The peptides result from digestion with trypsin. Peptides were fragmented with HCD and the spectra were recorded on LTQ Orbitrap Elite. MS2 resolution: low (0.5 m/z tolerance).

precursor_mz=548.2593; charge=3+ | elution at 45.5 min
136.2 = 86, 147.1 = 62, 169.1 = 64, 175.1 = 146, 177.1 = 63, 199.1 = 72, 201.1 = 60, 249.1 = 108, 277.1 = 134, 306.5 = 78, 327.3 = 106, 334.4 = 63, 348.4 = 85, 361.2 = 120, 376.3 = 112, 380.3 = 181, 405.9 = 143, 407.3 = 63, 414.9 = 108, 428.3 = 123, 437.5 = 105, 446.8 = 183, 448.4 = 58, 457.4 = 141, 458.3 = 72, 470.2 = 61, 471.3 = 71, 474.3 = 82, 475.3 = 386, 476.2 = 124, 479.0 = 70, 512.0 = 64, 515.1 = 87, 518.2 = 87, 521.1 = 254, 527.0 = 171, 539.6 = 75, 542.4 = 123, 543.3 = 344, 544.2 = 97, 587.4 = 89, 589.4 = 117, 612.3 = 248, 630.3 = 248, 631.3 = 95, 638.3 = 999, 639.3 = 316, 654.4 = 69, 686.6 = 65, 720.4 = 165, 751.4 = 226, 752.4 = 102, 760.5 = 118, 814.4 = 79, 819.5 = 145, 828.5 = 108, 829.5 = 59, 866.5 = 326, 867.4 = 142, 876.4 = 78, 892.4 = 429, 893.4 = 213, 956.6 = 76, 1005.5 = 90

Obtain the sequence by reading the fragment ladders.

Neutral mass 1641.756 Da (precursor m/z 548.2593, 3+).

The y series is read from the C-terminus and starts from water plus a proton (19.018):
y1 175.1: +156.1 = R
y2 361.2: +186.1 = W
y3 475.3: +114.1 = N
y4 638.3: +163.0 = Y
y5 751.4: +113.1 = L/I
y6 866.5: +115.1 = D
Delta (MH+ - last y): 776.3 = residues left unassigned

With a proton (1.007) as the starting point, the b ladder from the N-terminus reads:
b? 327.3: +326.3 = maybe Y + Y
b? 428.3: +101.0 = T
b? 543.3: +115.0 = D
b? 630.3: +87.0 = S
b? 892.4: +262.1 = a gap that fits D + F, or D + M(+15.99), or M + M, or V + Y (order open)
b? 1005.5: +113.1 = L/I

From b 630.3, y 866.5 and the neutral mass: 147.0 = maybe F, or M(+15.99)

From these steps alone: {326.3}TDS{147.0}DLYNWR. Read L as L or I.

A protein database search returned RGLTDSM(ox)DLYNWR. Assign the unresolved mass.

326.3 = RGL (calculated 326.207)
147.0 = M(ox) (calculated 147.035)
Peptide mass: 1641.757 Da (calculated).

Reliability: secure
Identified fragments: 638.3 is y4+; 892.4 is b8+; 475.3 is y3+; 543.3 is b5+; 866.5 is y6+; 639.3 is y4+ isotope; 612.3 is b6-H2O+; 630.3 is b6+; 751.4 is y5+; 893.4 is b8+ isotope; 446.8 is b8++; 380.3 is b7-H2O++; 175.1 is y1+; 867.4 is y6+ isotope; 476.2 is y3+ isotope; 428.3 is b4+; 361.2 is y2+; 376.3 is y5++; 327.3 is b3+; 752.4 is y5+ isotope; 544.2 is b5+ isotope; 631.3 is b6+ isotope; 1005.5 is b9+; 136.2 is imm. Y